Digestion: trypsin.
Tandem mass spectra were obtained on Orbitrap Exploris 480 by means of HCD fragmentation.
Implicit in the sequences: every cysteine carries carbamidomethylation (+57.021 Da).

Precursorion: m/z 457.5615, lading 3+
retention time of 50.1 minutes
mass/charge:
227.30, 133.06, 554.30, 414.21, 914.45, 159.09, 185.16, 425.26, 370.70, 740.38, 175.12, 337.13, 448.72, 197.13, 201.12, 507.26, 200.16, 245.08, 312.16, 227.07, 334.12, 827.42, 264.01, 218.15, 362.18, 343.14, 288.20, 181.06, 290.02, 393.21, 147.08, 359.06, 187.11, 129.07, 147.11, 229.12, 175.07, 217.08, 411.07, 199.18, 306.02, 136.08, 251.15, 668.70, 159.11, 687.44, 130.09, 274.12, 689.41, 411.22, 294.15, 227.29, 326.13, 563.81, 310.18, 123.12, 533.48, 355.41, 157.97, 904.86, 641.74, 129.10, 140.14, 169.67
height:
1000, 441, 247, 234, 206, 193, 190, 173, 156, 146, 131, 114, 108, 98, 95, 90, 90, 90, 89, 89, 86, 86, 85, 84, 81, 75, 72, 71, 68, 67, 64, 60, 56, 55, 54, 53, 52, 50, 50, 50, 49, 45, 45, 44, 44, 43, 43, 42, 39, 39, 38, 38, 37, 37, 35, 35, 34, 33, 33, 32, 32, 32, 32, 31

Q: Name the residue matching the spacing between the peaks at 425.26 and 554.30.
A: Here the gap is 129.04, a match for glutamate (E) with its residue mass of 129.04.

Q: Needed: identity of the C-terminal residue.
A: Arginine (R).

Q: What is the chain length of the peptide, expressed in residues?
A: It has 11 residues.

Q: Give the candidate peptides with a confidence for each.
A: {"EDLVSSWEHIR": "99%"}

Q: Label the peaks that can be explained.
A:
immonium W 159.09
y1 175.12
a2 217.08
b2-H2O 227.07
b2 245.08
y2 288.20
y5-NH3++ 362.18
y5++ 370.70
y6++ 414.21
y3 425.26
y7-H2O++ 448.72
y8++ 507.26
y4 554.30
y9++ 563.81
y5 740.38
y6 827.42
y7 914.45

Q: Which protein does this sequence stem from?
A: Spectrin alpha chain, erythrocytic 1 (SPTA1, P02549), residues 346 to 356.

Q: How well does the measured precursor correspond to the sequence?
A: The expected m/z is 457.5615, making the error 0.0 ppm.

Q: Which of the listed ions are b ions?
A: b2.